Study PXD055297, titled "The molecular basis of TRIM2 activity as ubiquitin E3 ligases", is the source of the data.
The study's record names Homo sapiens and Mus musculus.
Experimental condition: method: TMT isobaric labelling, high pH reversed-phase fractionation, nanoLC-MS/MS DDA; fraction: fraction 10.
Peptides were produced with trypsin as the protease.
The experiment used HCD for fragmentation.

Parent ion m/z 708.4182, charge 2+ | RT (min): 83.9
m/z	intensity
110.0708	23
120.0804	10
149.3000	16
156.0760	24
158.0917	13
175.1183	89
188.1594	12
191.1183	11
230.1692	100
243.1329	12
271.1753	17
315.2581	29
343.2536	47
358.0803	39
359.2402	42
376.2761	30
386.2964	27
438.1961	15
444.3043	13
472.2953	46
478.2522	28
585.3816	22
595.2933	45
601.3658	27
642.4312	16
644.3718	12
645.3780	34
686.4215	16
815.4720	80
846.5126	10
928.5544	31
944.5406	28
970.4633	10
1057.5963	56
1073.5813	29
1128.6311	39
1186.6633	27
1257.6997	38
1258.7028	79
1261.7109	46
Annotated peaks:
ion	m/z
y1-NH3	158.0917
y1	175.1183
cleaved tag	230.1692
internal EL	243.1329
y2-NH3	271.1753
a1	315.2581
b1	343.2536
y3	359.2402
a2	444.3043
b2	472.2953
b3	585.3816
y5	601.3658
b4	686.4215
b5	815.4720
b6	928.5544
y8	944.5406
b7	1057.5963
y9	1073.5813
b8	1128.6311
Hits: {"[+229.1629]-LELTELEAIR": "99%"}
Modifications: a TMT 6/10/11-plex tag on the N-terminus
Elemental formula: C60[13C]4H111N14[15N]O20
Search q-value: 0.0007
Neutral mass: 1414.822 Da